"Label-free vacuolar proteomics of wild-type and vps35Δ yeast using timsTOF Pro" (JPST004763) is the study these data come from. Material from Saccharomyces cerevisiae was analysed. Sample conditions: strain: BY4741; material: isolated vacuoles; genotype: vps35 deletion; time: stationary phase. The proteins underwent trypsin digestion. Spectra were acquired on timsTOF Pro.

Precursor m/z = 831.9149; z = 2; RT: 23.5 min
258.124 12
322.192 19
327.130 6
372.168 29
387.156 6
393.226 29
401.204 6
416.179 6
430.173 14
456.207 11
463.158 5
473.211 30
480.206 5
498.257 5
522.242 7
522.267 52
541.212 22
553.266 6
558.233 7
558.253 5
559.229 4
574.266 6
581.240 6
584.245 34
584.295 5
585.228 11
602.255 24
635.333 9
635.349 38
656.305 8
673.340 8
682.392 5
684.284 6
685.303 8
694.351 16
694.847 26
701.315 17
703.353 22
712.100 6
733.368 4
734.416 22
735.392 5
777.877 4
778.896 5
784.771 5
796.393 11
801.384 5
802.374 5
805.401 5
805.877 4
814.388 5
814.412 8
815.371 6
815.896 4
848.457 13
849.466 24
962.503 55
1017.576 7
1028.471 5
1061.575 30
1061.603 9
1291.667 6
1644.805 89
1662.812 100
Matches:
1. AWNTEVNNVLEAFR	0.99
Chemical formula: C74H111N21O23 | Calculated mass: 1661.8162 Da | Mass error: -0.6 ppm | Bonds covered: 12 of 13 | Protein match: Endoplasmic oxidoreductin-1 (ERO1, Q03103) | Protein positions: 500-513 | Residues the ladder does not order: F13-R14
Fragment ions:
258.124 12 b2
322.192 19 y2
327.130 6 ?
372.168 29 b3
387.156 6 ?
393.226 29 y3
401.204 6 ?
416.179 6 ?
430.173 14 ?
456.207 11 ?
463.158 5 ?
473.211 30 b4
480.206 5 ?
498.257 5 ?
522.242 7 ?
522.267 52 y4
541.212 22 ?
553.266 6 ?
558.233 7 ?
558.253 5 ?
559.229 4 ?
574.266 6 ?
581.240 6 ?
584.245 34 b5-H2O
584.295 5 ?
585.228 11 b5-NH3
602.255 24 b5
635.333 9 ?
635.349 38 y5
656.305 8 ?
673.340 8 ?
682.392 5 ?
684.284 6 ?
685.303 8 ?
694.351 16 y12-H2O++
694.847 26 y12-NH3++
701.315 17 b6
703.353 22 y12++
712.100 6 ?
733.368 4 ?
734.416 22 y6
735.392 5 ?
777.877 4 ?
778.896 5 ?
784.771 5 ?
796.393 11 y13++
801.384 5 ?
802.374 5 ?
805.401 5 ?
805.877 4 ?
814.388 5 ?
814.412 8 ?
815.371 6 b7
815.896 4 ?
848.457 13 y7
849.466 24 ?
962.503 55 y8
1017.576 7 ?
1028.471 5 b9
1061.575 30 y9
1061.603 9 ?
1291.667 6 y11
1644.805 89 ?
1662.812 100 p